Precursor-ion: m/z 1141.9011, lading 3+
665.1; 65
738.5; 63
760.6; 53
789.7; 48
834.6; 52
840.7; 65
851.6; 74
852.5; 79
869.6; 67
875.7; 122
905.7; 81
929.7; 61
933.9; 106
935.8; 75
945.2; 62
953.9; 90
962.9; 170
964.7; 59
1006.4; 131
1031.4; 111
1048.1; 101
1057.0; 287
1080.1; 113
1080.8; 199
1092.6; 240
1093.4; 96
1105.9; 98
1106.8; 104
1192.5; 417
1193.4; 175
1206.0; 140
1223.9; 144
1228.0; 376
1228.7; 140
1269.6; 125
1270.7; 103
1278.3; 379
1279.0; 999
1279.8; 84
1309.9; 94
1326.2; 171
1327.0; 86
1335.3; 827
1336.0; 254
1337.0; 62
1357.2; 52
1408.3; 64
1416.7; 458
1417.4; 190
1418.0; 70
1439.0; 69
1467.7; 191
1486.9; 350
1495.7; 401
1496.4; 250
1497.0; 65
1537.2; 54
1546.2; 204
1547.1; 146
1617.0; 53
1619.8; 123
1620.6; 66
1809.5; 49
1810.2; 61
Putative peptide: GEFTGTYITAVTATSN[Deamidated]EIKESPLHGTQNTINK
Confidence in the match: 0.45
Not ruled out: GEFTGTYITAVTATSNEIKESPLHGTQ[Deamidated]NTINK (confidence 0.15); GEFTGTYITAVTATSNEIKESPLHGTQNTIN[Deamidated]K (confidence 0.10); GEFTGTYITAVTATSNEIKESPLHGTQN[Deamidated]TINK (confidence 0.10)
The fragments leave the site open.
Neutral mass: 3422.681 Da
Assignments (best match):
665.1; 65 <?>
738.5; 63 <?>
760.6; 53 <?>
789.7; 48 <?>
834.6; 52 <?>
840.7; 65 <y15^2+>
851.6; 74 <?>
852.5; 79 <?>
869.6; 67 <?>
875.7; 122 <y8>
905.7; 81 <?>
929.7; 61 <b18^2+>
933.9; 106 <?>
935.8; 75 <?>
945.2; 62 <?>
953.9; 90 <?>
962.9; 170 <y17^2+>
964.7; 59 <?>
1006.4; 131 <y18^2+>
1031.4; 111 <?>
1048.1; 101 <?>
1057.0; 287 <y19^2+>
1080.1; 113 <y30^3+>
1080.8; 199 <?>
1092.6; 240 <?>
1093.4; 96 <?>
1105.9; 98 <?>
1106.8; 104 <?>
1192.5; 417 <y22^2+>
1193.4; 175 <?>
1206.0; 140 <?>
1223.9; 144 <?>
1228.0; 376 <y23^2+>
1228.7; 140 <?>
1269.6; 125 <?>
1270.7; 103 <?>
1278.3; 379 <y24^2+>
1279.0; 999 <?>
1279.8; 84 <?>
1309.9; 94 <y12>
1326.2; 171 <?>
1327.0; 86 <?>
1335.3; 827 <?>
1336.0; 254 <?>
1337.0; 62 <?>
1357.2; 52 <?>
1408.3; 64 <?>
1416.7; 458 <y26^2+>
1417.4; 190 <?>
1418.0; 70 <b27^2+>
1439.0; 69 <?>
1467.7; 191 <?>
1486.9; 350 <?>
1495.7; 401 <y28^2+>
1496.4; 250 <?>
1497.0; 65 <?>
1537.2; 54 <?>
1546.2; 204 <y29^2+>
1547.1; 146 <?>
1617.0; 53 <?>
1619.8; 123 <y30^2+>
1620.6; 66 <?>
1809.5; 49 <?>
1810.2; 61 <?>

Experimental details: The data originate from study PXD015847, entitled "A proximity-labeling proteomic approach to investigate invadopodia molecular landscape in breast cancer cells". Sample from Homo sapiens. The sample: strain: MDA-MB-231; material: cells; extract: avidin pulldown of biotinylated proteins. The digestion used trypsin. Instrument | LTQ Orbitrap Velos. The fragment scans are low resolution (about ±0.5 m/z).